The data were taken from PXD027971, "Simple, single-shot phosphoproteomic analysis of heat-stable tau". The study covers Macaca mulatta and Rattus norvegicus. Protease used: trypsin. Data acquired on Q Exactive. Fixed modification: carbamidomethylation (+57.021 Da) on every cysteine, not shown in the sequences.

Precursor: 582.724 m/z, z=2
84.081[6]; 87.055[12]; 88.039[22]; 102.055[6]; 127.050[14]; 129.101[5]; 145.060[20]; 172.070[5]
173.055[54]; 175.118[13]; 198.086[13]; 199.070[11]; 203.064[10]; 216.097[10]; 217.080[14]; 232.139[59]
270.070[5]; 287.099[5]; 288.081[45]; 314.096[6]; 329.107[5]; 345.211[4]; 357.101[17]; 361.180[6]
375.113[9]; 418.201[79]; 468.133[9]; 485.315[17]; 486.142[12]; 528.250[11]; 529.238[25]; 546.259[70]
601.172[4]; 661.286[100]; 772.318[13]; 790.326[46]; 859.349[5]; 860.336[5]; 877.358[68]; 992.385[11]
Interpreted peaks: 175.118 (y1 +R); 232.139 (y2 +G); 361.180 (y3 +E); 418.201 (y4 +G); 546.259 (y5 +Q); 661.286 (y6 +D); 790.326 (y7 +E); 877.358 (y8 +S); 992.385 (y9 +N[+0.9840]); 173.055 (b2 +DG); 288.081 (b3 +N[+0.9840]); 375.113 (b4 +S); 528.250 (y5-H2O); 529.238 (y5-NH3); 772.318 (y7-H2O); 859.349 (y8-H2O); 860.336 (y8-NH3); 270.070 (b3-H2O); 357.101 (b4-H2O); 486.142 (b5-H2O); 601.172 (b6-H2O); 88.039 (a1); 145.060 (a2); 199.070 (int SE-H2O); 203.064 (int N[+0.9840]S); 217.080 (int SE); 102.055 (imm(E))
Interpretation: DGN[+0.9840]SEDQGEGR
Assignment confidence: secure
Could also be: none
Formula: C42H65N15O24; Monoisotopic mass: 1163.4327 Da; Intensity explained: 87%; From protein: Protein phosphatase 1 regulatory subunit 1B (Ppp1r1b, Q6J4I0); Protein positions: 175-185; Residues the ladder does not order: D1-G2